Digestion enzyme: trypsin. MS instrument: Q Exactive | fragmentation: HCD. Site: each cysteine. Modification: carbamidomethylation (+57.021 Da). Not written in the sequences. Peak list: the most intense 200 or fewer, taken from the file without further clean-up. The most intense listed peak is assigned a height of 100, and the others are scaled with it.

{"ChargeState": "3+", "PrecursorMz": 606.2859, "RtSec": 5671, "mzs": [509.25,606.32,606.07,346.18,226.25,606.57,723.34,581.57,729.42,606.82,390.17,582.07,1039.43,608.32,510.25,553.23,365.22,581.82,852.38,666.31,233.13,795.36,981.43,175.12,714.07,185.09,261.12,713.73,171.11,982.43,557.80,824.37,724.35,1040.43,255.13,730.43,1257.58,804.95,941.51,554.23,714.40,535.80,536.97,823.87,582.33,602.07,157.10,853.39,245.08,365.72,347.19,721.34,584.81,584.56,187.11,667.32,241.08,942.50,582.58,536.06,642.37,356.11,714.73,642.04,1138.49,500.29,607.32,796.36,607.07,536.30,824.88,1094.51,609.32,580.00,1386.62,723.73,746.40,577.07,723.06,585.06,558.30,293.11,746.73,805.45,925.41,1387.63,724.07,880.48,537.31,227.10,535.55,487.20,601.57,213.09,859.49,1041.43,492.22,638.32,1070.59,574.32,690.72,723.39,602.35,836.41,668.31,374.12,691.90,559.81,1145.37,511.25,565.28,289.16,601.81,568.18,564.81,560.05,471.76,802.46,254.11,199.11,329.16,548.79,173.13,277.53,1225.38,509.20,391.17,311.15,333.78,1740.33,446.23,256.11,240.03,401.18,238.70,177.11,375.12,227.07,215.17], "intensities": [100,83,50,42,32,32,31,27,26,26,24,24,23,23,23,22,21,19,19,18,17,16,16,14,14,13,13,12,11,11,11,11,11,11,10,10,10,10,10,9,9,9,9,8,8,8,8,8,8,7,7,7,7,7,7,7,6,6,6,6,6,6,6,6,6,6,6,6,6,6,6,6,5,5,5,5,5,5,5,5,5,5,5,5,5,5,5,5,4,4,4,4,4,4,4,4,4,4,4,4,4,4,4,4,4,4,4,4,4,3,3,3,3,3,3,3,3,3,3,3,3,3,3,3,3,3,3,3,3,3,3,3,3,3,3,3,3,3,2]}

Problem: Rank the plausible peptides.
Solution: GIPYEYIEEDVYGNR
Probability correct: 99%

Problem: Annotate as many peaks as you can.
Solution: b2+ at 171.11, y1+ at 175.12, y4++ at 255.13, y2+ at 289.16, y3-NH3+ at 329.16, y3+ at 346.18, y3+ isotope at 347.19, int. EED-H2O at 356.11, int. EED at 374.12, int. PYE at 390.17, int. PYE isotope at 391.17, int. IEED at 487.20, y4-NH3+ at 492.22, y4+ at 509.25, y4+ isotope at 510.25, y4+ 2nd isotope at 511.25, int. PYEY at 553.23, int. PYEY isotope at 554.23, y5+ at 608.32, y5+ isotope at 609.32, int. PYEYI at 666.31, int. PYEYI isotope at 667.32, b6+ at 723.34, int. PYEYIE at 795.36, int. PYEYIE isotope at 796.36, y13++ at 823.87, y13++ isotope at 824.37, y13++ 2nd isotope at 824.88, b7+ at 836.41, y7+ at 852.38, y7+ isotope at 853.39, y8+ at 981.43, y8+ isotope at 982.43, b9+ at 1094.51, y10+ at 1257.58, y11+ at 1386.62, y11+ isotope at 1387.63